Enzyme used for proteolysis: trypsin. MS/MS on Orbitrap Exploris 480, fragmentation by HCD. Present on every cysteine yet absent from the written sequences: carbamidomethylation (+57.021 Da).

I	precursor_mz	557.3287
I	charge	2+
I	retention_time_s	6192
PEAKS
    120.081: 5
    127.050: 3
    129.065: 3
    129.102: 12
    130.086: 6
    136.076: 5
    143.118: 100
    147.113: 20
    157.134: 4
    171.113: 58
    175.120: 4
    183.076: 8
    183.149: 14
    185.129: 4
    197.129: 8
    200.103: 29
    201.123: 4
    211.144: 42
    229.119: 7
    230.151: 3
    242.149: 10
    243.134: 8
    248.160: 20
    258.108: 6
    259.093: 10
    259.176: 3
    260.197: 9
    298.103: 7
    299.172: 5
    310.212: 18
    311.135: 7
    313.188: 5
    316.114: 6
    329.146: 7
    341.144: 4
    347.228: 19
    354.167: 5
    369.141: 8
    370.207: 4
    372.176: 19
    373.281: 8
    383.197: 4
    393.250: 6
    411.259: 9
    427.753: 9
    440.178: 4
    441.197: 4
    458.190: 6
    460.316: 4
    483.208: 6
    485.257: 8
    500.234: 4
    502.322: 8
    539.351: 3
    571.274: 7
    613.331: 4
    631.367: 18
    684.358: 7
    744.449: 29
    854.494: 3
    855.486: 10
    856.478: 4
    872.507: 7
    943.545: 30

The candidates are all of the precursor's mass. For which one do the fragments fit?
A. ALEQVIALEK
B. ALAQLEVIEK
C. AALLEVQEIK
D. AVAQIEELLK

Candidate D. b and y ions matched to peaks: 2 for A, 2 for B, 2 for C and 11 for D.

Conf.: 0.99
What each peak is: a2 at 143.118 | b2 at 171.113 | y8 at 943.545 | internal AQ at 200.103 | y6 at 744.449 | y1 at 147.113 | internal IEE at 372.176 | y5 at 631.367 | y1-H2O at 129.102 | b3 at 242.149 | internal EE at 259.093 | y7-NH3 at 855.486 | y2 at 260.197 | y7-H2O(2+) at 427.753 | y4 at 502.322 | internal IEEL at 485.257 | y3 at 373.281 | internal IE at 243.134 | y7 at 872.507 | y1-NH3 at 130.086 | internal AQI at 313.188 | internal IEE-H2O at 354.167 | internal VAQ at 299.172 | internal QIEE at 500.234 | b4 at 370.207 | y7-H2O at 854.494